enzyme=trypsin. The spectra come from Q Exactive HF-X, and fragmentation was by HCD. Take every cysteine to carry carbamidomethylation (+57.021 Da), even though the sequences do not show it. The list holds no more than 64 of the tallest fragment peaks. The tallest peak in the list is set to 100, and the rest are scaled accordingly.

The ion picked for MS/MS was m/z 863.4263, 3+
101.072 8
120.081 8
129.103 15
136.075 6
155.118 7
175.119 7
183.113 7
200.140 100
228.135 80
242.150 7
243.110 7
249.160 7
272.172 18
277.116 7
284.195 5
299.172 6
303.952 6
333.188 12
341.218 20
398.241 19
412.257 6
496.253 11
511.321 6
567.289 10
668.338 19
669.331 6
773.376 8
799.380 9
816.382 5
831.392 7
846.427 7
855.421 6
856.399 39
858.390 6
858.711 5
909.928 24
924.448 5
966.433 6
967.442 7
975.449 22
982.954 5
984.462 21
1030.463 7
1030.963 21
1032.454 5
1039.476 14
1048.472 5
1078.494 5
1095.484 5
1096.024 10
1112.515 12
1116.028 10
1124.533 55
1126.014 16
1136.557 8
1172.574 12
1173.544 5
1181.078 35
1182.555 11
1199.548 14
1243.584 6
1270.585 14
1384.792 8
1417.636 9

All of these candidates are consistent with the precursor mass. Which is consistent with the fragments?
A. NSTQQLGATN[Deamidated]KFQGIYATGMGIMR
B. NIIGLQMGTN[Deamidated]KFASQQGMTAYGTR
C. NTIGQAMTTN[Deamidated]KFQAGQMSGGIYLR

(B)
Matched ions (b and y): 1 for A, 22 for B and 2 for C.

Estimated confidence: probable
Interpreted peaks: 200.140 -> a2; 228.135 -> b2; 1124.533 -> y21++; 856.399 -> y8; 1181.078 -> y22++; 909.928 -> y17++; 975.449 -> y18++; 984.462 -> y9; 1030.963 -> y19-NH3++; 341.218 -> b3; 398.241 -> b4; 668.338 -> y6; 1199.548 -> y11; 1270.585 -> y12; 1039.476 -> y19++; 1112.515 -> y10; 333.188 -> y3; 496.253 -> y4; 567.289 -> y5; 1096.024 -> y20++; 799.380 -> y7; 101.072 -> immonium Q; 773.376 -> y14++; 120.081 -> immonium F; 175.119 -> y1; 1030.463 -> y19-H2O++; 242.150 -> internal LQ; 412.257 -> internal IGLQ; 299.172 -> internal GLQ; 136.075 -> immonium Y; 511.321 -> b5; 284.195 -> internal IIG; 1095.484 -> y10-NH3